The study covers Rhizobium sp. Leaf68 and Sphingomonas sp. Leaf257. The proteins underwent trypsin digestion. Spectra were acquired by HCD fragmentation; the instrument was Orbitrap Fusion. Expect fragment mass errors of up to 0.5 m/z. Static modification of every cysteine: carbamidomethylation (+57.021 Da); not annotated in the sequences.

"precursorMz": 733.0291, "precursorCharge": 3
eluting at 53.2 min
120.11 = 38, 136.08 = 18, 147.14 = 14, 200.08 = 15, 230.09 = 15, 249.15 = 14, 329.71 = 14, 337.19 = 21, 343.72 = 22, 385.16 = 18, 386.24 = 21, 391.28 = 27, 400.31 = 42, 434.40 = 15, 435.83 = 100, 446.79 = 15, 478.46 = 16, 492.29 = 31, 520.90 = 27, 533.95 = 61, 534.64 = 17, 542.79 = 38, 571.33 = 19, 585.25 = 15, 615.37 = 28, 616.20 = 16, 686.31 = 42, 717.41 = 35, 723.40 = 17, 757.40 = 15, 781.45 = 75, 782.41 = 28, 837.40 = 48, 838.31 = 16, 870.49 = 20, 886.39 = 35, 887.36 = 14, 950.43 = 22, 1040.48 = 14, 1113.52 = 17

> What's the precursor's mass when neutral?
The value is 2196.065 Da, the product of (m/z − 1.00728) and 3.

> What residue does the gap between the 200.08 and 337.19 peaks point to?
Gap: 137.11 | Match: histidine (H) | Residue mass: 137.06

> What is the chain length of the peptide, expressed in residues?
Length: 19 residues.

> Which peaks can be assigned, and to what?
147.14  y(1)+
723.40  y(6)+
837.40  y(7)+
950.43  y(8)+
1113.52  y(9)+
200.08  b(2)+
337.19  b(3)+
686.31  b(6)+
343.72  b(6)++
400.31  b(7)++
870.49  b(8)+
435.83  b(8)++
492.29  b(9)++
542.79  b(10)++
781.45  b(7)-H2O+
533.95  b(10)-H2O++
136.08  Y immonium
838.31  y(7)+ M+1

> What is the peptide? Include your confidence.
AQHPDHIALTYINCSTEVK (prob. 0.99)

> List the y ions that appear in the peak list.
y1, y6, y7, y8 and y9.